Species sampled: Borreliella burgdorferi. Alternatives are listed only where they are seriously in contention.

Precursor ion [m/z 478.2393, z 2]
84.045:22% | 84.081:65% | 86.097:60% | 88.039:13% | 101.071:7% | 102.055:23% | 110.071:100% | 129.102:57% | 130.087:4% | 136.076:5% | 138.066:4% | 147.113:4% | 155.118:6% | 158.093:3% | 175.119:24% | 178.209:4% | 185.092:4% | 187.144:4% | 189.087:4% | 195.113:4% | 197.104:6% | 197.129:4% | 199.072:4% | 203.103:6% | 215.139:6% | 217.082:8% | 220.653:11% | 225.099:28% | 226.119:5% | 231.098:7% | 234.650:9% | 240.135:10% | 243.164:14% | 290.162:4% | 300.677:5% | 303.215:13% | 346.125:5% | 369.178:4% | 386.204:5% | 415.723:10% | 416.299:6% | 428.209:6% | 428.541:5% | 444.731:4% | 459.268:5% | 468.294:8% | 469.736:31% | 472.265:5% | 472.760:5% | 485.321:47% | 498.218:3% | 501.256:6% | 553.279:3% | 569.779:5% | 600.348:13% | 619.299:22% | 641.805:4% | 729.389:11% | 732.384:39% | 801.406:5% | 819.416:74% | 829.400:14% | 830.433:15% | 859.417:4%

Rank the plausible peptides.
KDES[Phospho]IKR, strong; KEDS[Phospho]IKR, very weak

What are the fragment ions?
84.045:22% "immonium E-18" | 84.081:65% "immonium K-17" | 86.097:60% "immonium L/I" | 88.039:13% "immonium D" | 101.071:7% "unknown" | 102.055:23% "immonium E" | 110.071:100% "unknown" | 129.102:57% "unknown" | 130.087:4% "unknown" | 136.076:5% "unknown" | 138.066:4% "unknown" | 147.113:4% "unknown" | 155.118:6% "unknown" | 158.093:3% "y1-17" | 175.119:24% "y1" | 178.209:4% "unknown" | 185.092:4% "unknown" | 187.144:4% "unknown" | 189.087:4% "unknown" | 195.113:4% "unknown" | 197.104:6% "unknown" | 197.129:4% "unknown" | 199.072:4% "unknown" | 203.103:6% "unknown" | 215.139:6% "unknown" | 217.082:8% "unknown" | 220.653:11% "unknown" | 225.099:28% "unknown" | 226.119:5% "b2-18" | 231.098:7% "unknown" | 234.650:9% "unknown" | 240.135:10% "unknown" | 243.164:14% "y4-98(2+)" | 290.162:4% "unknown" | 300.677:5% "unknown" | 303.215:13% "y2" | 346.125:5% "unknown" | 369.178:4% "unknown" | 386.204:5% "unknown" | 415.723:10% "unknown" | 416.299:6% "y3" | 428.209:6% "unknown" | 428.541:5% "unknown" | 444.731:4% "unknown" | 459.268:5% "unknown" | 468.294:8% "unknown" | 469.736:31% "precursor-17(2+)" | 472.265:5% "unknown" | 472.760:5% "unknown" | 485.321:47% "y4-98" | 498.218:3% "unknown" | 501.256:6% "unknown" | 553.279:3% "unknown" | 569.779:5% "unknown" | 600.348:13% "unknown" | 619.299:22% "unknown" | 641.805:4% "unknown" | 729.389:11% "y6-98" | 732.384:39% "unknown" | 801.406:5% "unknown" | 819.416:74% "unknown" | 829.400:14% "unknown" | 830.433:15% "unknown" | 859.417:4% "unknown"